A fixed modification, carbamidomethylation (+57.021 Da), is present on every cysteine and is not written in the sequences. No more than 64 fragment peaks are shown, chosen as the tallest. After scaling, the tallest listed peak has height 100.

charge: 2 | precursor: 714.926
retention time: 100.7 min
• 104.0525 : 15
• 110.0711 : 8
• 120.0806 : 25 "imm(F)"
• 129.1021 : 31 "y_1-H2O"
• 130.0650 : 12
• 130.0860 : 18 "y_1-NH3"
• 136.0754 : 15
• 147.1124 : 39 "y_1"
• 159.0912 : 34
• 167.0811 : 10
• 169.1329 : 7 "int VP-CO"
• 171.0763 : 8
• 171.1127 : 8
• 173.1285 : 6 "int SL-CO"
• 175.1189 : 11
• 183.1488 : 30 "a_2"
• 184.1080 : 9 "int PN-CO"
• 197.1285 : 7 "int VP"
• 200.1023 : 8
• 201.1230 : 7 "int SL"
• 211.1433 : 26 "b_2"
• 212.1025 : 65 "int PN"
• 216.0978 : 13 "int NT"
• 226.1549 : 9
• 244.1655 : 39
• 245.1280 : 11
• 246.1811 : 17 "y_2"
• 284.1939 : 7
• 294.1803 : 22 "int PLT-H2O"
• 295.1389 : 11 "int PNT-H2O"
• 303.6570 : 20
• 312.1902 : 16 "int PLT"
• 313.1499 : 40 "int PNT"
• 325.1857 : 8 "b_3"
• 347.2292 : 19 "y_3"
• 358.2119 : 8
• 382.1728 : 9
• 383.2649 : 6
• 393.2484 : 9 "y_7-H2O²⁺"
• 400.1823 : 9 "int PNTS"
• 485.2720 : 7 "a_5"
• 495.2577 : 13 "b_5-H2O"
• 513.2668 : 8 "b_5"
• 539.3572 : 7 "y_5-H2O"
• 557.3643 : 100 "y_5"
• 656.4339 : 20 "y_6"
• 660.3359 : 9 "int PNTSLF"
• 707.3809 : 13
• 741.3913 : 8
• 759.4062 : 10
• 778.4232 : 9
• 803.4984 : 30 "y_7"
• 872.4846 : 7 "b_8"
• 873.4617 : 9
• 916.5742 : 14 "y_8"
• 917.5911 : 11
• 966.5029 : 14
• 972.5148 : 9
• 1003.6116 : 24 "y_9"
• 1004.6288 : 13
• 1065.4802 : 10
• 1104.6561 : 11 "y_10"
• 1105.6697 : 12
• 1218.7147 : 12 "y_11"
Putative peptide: IPNTSLFVPLTVK - very high
Modifications: none
Chemical formula: C68H113N15O18
Theoretical neutral mass: 1427.8388 Da
Bonds covered: 10 of 12
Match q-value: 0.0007
Protein match: ATP-dependent RNA helicase SUPV3L1, mitochondrial (SUPV3L1, Q8IYB8)
Location: 58-70
Stretches of unproven order: I1-P2, P9-L10

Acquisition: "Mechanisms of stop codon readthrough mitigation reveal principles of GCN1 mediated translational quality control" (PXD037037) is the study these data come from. The study's record names Caenorhabditis elegans and Homo sapiens. Digestion was done with trypsin. Instrument used: Q Exactive HF. Fragmentation used: HCD.